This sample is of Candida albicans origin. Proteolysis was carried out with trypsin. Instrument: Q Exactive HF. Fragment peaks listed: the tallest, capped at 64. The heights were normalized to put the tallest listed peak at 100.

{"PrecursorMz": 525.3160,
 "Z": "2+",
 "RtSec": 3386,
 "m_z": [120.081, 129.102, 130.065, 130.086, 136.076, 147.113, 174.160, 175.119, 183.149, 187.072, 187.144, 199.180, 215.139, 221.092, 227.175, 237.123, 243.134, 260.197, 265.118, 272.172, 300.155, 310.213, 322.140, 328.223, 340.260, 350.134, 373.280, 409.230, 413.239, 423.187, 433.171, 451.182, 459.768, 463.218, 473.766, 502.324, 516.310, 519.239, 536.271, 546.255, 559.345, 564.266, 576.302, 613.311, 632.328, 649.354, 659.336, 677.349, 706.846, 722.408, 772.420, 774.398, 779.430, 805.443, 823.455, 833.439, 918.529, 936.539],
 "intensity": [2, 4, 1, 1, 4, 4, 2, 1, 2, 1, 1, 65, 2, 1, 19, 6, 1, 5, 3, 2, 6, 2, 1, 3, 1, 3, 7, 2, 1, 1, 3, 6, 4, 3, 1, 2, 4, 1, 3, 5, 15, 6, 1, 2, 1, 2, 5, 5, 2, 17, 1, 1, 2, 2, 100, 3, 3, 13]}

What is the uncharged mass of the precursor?
1048.617 Da [(m/z − 1.00728) × 2].

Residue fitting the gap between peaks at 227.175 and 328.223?
The peaks are 101.048 apart, matching threonine (T) with residue mass 101.048.

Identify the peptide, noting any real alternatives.
IITYGELLK
Reliability: firm, 99%

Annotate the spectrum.
ion	m/z
y1-H2O	129.102
y1-NH3	130.086
Y immonium	136.076
y1	147.113
GE internal	187.072
IT-CO internal	187.144
a2	199.180
IT internal	215.139
YG internal	221.092
b2	227.175
TY-CO internal	237.123
EL internal	243.134
y2	260.197
TY internal	265.118
GEL internal	300.155
b3-H2O	310.213
TYG internal	322.140
b3	328.223
YGE internal	350.134
y3	373.280
GELL internal	413.239
TYGE internal	451.182
y8-H2O^2	459.768
YGEL internal	463.218
y4	502.324
p-H2O^2	516.310
y5	559.345
a6	649.354
b6-H2O	659.336
b6	677.349
y6	722.408
b7-H2O	772.420
y7-H2O	805.443
y7	823.455
y8-H2O	918.529
y8	936.539

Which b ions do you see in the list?
b2, b3 and b6.

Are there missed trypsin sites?
No.